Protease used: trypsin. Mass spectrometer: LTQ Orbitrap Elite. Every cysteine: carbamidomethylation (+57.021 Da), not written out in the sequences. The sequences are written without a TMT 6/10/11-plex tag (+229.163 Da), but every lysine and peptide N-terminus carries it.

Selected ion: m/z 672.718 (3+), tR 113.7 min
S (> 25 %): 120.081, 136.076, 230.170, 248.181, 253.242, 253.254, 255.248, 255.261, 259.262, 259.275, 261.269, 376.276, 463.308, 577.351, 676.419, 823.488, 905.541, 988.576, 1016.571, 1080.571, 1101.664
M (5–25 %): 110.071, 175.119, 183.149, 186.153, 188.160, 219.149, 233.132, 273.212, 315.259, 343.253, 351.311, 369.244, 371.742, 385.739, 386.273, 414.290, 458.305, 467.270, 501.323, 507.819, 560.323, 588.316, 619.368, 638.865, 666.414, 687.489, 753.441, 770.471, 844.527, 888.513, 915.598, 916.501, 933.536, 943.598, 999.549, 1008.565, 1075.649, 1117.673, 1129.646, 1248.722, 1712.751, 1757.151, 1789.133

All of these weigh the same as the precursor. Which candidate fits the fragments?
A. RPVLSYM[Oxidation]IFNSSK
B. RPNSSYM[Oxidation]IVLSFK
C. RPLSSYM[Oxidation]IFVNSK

C (RPLSSYM[Oxidation]IFVNSK).

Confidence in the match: 99%
Labelled peaks:
  376.276 y1
  463.308 y2
  577.351 y3
  676.419 y4
  823.488 y5
  386.273 b1
  770.471 b5
  385.739 b5^2
  933.536 b6
  467.270 b6^2
  1080.571 b7
  560.323 y3-NH3
  666.414 b4-NH3
  753.441 b5-NH3
  916.501 b6-NH3
  1016.571 b7-CH4SO
  905.541 a6
  1008.565 parent^2
  120.081 Imm-F
  136.076 Imm-Y
  230.170 cleaved tag